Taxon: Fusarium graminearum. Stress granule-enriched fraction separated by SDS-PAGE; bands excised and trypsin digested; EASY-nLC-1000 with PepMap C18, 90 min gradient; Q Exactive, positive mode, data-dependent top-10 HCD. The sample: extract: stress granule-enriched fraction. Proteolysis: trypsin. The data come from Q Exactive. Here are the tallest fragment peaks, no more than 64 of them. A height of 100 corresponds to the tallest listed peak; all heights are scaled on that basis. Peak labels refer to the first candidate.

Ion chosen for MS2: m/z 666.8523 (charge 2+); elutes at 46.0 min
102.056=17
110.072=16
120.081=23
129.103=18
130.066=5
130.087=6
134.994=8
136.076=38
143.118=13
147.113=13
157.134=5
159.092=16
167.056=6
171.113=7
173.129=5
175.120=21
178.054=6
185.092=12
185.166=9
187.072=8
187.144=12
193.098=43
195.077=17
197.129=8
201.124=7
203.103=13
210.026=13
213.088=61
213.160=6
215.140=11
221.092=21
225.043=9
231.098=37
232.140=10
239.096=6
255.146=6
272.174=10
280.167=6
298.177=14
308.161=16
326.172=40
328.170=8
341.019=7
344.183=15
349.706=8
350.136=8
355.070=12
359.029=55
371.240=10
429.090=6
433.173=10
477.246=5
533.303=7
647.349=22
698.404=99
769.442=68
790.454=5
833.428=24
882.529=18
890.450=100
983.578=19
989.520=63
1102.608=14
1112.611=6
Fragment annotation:
y1 +R	175.120
y2 +P	272.174
y3 +V	371.240
y6 +PMV	698.404
y6^2+	349.706
y7 +A	769.442
y8 +L	882.529
y9 +T	983.578
y10 +E	1112.611
b2 +GY	221.092
b3 +E	350.136
y2-NH3	255.146
b4-H2O	433.173
a2	193.098
int. ETL-H2O	326.172
int. PMV	328.170
int. ETL	344.183
imm(E)	102.056
imm(Y)	136.076
Rank 1: GYETLAPMVVPR
Est. probability: 99%
PTMs: none
Molecular formula: C60H97N15O17S
Calculated monoisotopic mass: 1331.6908 Da
Mass error: -0.5 ppm
Share of listed intensity explained: 38%
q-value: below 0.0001
From protein: V-type proton ATPase subunit C (FUG_LOCUS580605, A0A2H3FU63)
Position in protein: 208-219
Protein's organism: Gibberella zeae
Precursor neutral mass: 1331.690 Da